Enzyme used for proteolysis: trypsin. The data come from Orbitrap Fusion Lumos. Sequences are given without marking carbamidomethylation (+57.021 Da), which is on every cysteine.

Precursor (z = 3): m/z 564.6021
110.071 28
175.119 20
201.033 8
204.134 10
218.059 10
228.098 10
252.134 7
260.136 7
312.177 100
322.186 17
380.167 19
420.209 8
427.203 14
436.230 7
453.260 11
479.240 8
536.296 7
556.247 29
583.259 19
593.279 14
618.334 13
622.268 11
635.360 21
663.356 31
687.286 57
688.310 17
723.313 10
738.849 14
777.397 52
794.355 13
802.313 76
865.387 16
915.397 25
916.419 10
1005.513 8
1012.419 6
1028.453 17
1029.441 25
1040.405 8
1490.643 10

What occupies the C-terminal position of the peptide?
Arginine (R)

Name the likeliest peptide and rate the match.
LAHGGQVNLDMEDHR
Confidence: 99%

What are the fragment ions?
110.071 H immonium; 175.119 y1; 312.177 y2; 322.186 b3; 380.167 internal HGGQ; 427.203 y3; 436.230 b5; 556.247 y4; 635.360 a7; 663.356 b7; 687.286 y5; 777.397 b8; 802.313 y6; 915.397 y7; 1005.513 b10; 1012.419 y8-17; 1029.441 y8; 1490.643 y13-17